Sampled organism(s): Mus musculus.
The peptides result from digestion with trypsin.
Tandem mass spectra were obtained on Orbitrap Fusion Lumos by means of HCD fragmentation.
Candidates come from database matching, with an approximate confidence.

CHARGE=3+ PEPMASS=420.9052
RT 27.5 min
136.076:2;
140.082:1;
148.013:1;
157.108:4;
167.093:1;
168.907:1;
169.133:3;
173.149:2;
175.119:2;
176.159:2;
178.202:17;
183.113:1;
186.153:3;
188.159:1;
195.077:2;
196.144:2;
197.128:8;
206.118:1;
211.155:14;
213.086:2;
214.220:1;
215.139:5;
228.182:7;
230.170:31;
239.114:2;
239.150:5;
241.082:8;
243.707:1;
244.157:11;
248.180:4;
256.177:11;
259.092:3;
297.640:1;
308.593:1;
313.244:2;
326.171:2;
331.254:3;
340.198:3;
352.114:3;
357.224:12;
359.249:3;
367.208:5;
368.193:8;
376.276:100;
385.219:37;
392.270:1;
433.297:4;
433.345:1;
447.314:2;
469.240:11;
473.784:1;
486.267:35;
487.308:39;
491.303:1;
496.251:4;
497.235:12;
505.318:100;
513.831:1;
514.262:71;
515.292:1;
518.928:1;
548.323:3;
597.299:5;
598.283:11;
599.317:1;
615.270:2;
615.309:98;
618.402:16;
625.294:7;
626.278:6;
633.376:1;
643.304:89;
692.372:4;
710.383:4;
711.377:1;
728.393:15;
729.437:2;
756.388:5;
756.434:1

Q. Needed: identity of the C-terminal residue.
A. K = lysine.

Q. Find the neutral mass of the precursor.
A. It comes to 1259.694 Da, via (m/z − 1.00728) × 3.

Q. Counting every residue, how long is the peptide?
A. 8 amino acid residues.

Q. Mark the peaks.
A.
a2: 228.18
tag ion: 230.17
b2-NH3: 239.15
int(EE-H2O): 241.08
y2-H2O(2+): 244.16
b2: 256.18
int(EE): 259.09
a3: 357.22
y1-NH3: 359.25
b3-H2O: 367.21
b3-NH3: 368.19
y1: 376.28
b3: 385.22
a4: 486.27
y2-H2O: 487.31
b4-H2O: 496.25
b4-NH3: 497.24
y2: 505.32
b4: 514.26
a5: 615.31
y3: 618.40
b5-H2O: 625.29
b5-NH3: 626.28
b5: 643.30
a6: 728.39
y4-H2O: 729.44
b6: 756.39

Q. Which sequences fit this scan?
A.
1) RVEEELEK(tmt) | almost certain, 99%

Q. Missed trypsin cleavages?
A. 1 left uncut: after R1.